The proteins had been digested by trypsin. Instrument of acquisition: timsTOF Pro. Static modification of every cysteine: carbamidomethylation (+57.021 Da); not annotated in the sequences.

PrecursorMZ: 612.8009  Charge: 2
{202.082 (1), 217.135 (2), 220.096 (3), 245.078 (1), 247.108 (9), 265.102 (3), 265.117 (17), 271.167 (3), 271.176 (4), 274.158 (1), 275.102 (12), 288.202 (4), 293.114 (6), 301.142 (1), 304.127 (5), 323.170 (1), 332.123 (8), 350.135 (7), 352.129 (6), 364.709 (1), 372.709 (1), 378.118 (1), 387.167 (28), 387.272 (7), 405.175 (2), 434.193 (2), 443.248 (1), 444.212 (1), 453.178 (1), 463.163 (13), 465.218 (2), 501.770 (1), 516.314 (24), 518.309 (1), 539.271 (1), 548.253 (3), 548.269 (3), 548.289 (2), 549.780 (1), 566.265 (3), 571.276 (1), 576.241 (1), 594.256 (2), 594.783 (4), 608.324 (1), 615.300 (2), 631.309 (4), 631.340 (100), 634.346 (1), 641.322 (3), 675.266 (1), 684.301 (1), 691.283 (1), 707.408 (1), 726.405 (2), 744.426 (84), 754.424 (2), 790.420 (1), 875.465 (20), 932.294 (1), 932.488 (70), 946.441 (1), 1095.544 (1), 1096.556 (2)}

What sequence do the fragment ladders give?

Precursor m/z 612.8009, charge 2+, neutral mass 1223.587 Da.

The y series goes from the C-terminus, and its starting value is water plus a proton (19.018):
y2 288.202: +269.184 = tentatively L/I + R, order unknown
y3 387.272: +99.070 = V
y4 516.314: +129.042 = E
y5 631.340: +115.026 = D
y6 744.426: +113.086 = L/I
y7 875.465: +131.039 = M
y8 932.488: +57.023 = G
y9 1095.544: +163.056 = Y
From the last y ion to the intact peptide (MH+): 129.05 = E

Reading the b ions from the N-terminus, with a proton (1.007) as the start:
b2 293.114: +292.107 = tentatively E + Y, order unknown
b3 350.135: +57.021 = G
b5 594.256: +244.121 = tentatively F + P, or L/I + M, order unknown

From these steps alone: EYGMLDEV[269.184 Da]. Any L could be I.

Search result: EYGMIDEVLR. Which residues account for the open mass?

269.184: LR, 269.185 by calculation
Peptide mass: 1223.586 Da (calculated).

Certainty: very strong
Ion assignments: DE internal 245.078, a2 265.117, y2-NH3 271.176, b2-H2O 275.102, y2 288.202, b2 293.114, b3-H2O 332.123, b3 350.135, y6²⁺ 372.709, y3 387.272, b4-H2O 463.163, YGMI internal 465.218, y4 516.314, y9-H2O²⁺ 539.271, y9²⁺ 548.269, a5 566.265, b5-H2O 576.241, b5 594.256, y5 631.340, b6-H2O 691.283, y6-H2O 726.405, y6 744.426, y7 875.465, y8 932.488, y9 1095.544